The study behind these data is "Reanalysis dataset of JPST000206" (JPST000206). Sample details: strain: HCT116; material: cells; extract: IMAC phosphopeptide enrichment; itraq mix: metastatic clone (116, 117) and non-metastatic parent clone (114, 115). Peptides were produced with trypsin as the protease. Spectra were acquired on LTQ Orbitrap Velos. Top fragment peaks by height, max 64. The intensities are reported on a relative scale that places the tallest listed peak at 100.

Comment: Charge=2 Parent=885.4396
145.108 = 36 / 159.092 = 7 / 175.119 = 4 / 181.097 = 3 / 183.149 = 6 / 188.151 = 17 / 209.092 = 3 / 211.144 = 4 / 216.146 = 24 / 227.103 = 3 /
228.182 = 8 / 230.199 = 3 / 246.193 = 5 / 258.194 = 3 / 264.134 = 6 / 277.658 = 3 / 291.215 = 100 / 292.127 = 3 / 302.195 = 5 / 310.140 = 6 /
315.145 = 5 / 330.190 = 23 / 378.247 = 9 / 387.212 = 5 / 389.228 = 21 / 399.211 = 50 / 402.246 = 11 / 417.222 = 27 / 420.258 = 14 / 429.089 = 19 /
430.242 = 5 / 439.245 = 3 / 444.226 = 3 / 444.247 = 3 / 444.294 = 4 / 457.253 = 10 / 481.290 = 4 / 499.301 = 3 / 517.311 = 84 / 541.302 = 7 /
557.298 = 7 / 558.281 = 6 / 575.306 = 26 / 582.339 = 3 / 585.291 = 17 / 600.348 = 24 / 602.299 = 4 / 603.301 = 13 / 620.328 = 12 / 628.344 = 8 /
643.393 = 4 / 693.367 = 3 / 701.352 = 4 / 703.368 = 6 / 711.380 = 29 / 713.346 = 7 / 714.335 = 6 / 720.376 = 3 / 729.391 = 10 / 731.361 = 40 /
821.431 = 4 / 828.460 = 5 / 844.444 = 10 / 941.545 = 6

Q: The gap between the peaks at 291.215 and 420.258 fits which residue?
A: Here the gap is 129.043, a match for glutamate (E) with its residue mass of 129.043.

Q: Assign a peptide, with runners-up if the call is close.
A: (itraq4)-ANSWQLVET(ph)PEK(itraq4)
ID confidence: 99%
Could also be: none

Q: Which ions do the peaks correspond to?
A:
- 145.108: tag ion
- 159.092: imm. W
- 188.151: a1
- 209.092: int. PE-H2O
- 216.146: b1
- 227.103: int. PE
- 291.215: y1
- 302.195: a2
- 315.145: int. WQ
- 330.190: b2
- 389.228: a3
- 399.211: b3-H2O
- 402.246: y2-H2O
- 417.222: b3
- 420.258: y2
- 499.301: y3-H2O
- 517.311: y3
- 575.306: a4
- 585.291: b4-H2O
- 600.348: y4-H3PO4
- 603.301: b4
- 628.344: y9-H3PO4^2+
- 703.368: a5
- 713.346: b5-H2O
- 714.335: b5-NH3
- 729.391: y5-H3PO4
- 731.361: b5
- 828.460: y6-H3PO4
- 844.444: b6
- 941.545: y7-H3PO4

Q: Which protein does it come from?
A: Disks large-associated protein 4 (DLGAP4, Q9Y2H0), residues 907 to 918.

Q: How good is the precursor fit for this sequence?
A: The theoretical m/z is 885.4393, which gives an error of +0.3 ppm.

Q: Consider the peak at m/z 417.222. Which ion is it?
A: The ion b3 accounts for m/z 417.222: the first 3 residues (ANS), charge 1+.

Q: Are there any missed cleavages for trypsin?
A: No site was missed.